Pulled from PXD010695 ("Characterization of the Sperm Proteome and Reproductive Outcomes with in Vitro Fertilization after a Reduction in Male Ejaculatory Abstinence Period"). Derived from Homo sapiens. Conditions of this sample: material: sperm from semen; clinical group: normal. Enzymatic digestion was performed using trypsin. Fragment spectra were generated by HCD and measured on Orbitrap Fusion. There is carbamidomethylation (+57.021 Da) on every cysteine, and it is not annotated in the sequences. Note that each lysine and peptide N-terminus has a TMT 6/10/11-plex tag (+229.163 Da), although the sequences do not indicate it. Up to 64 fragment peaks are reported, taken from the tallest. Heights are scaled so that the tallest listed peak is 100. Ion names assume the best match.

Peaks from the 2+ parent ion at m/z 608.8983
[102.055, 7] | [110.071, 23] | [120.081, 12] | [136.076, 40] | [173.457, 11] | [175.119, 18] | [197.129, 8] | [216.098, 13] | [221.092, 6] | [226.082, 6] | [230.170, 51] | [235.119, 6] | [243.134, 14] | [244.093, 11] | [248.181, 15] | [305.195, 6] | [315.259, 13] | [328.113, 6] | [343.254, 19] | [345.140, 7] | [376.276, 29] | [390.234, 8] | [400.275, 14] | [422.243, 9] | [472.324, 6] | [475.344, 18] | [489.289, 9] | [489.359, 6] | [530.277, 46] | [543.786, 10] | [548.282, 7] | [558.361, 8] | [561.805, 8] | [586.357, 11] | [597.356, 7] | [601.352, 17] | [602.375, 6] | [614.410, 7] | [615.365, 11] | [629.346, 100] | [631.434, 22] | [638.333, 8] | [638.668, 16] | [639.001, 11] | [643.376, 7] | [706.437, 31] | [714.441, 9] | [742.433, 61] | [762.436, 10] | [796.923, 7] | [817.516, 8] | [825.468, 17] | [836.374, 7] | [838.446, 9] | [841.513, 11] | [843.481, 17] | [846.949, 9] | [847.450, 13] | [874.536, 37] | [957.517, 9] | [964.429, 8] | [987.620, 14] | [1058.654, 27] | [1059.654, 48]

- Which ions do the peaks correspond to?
  376.276 (y1) | 475.344 (y2) | 631.434 (y4) | 817.516 (y5) | 874.536 (y6) | 343.254 (b1) | 400.275 (b2) | 586.357 (b3) | 643.376 (b4) | 841.513 (b6) | 614.410 (y4-NH3) | 315.259 (a1) | 558.361 (a3) | 230.170 (cleaved tag)

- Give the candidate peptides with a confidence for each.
  LGWGVVK
Confidence in the match: firm
Apparently also in the isolation window: GLQSFVQCQPFER [z=3] - 175.119 (y1) | 548.282 (y4) | 615.365 (b4) | 762.436 (b5) | 836.374 (y6) | 964.429 (y7)